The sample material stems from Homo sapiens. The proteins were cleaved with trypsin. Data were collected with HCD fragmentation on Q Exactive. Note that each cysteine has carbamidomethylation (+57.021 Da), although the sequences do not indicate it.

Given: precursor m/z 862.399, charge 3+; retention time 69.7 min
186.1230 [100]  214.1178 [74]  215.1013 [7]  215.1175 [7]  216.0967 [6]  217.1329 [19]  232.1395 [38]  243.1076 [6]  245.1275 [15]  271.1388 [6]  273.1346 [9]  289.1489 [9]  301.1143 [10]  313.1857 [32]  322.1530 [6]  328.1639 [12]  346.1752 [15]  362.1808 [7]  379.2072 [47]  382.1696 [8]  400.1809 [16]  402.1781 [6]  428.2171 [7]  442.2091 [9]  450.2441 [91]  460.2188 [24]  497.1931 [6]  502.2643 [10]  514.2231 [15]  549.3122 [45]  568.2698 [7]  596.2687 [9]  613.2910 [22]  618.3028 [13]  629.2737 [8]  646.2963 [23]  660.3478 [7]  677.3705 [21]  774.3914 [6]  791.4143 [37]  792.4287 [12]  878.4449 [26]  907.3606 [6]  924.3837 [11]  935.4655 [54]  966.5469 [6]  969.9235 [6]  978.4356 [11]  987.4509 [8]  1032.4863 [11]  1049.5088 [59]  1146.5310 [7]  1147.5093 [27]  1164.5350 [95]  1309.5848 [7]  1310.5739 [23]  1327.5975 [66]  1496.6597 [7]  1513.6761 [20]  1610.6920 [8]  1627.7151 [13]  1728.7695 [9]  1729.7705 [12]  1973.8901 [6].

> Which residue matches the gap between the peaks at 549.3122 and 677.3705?
The spacing of 128.0583 matches glutamine (Q), whose residue mass is 128.0586.

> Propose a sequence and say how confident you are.
NVVDGQPFTNWYDNGSNQVAFGR
Reliability: 99%

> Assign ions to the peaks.
y2 +GR	232.1395
y3 +F	379.2072
y4 +A	450.2441
y5 +V	549.3122
y6 +Q	677.3705
y7 +N	791.4143
y8 +S	878.4449
y9 +G	935.4655
y10 +N	1049.5088
y11 +D	1164.5350
y12 +Y	1327.5975
y13 +W	1513.6761
y14 +N	1627.7151
y15 +T	1728.7695
b2 +NV	214.1178
b3 +V	313.1857
b4 +D	428.2171
b6 +GQ	613.2910
y3-NH3	362.1808
y6-NH3	660.3478
y7-NH3	774.3914
y10-NH3	1032.4863
y11-H2O	1146.5310
y11-NH3	1147.5093
y12-H2O	1309.5848
y12-NH3	1310.5739
y13-NH3	1496.6597
y14-NH3	1610.6920
y17-NH3^2+	978.4356
b6-NH3	596.2687
a2	186.1230
int VD	215.1013
int TN	216.0967
int PF-CO	217.1329
int NQ	243.1076
int PF	245.1275
int DGQ	301.1143
int PFT-H2O	328.1639
int PFT	346.1752
int VDGQ	400.1809
int TNW	402.1781
int PFTN	460.2188
int PFTNW	646.2963
y15 isotope	1729.7705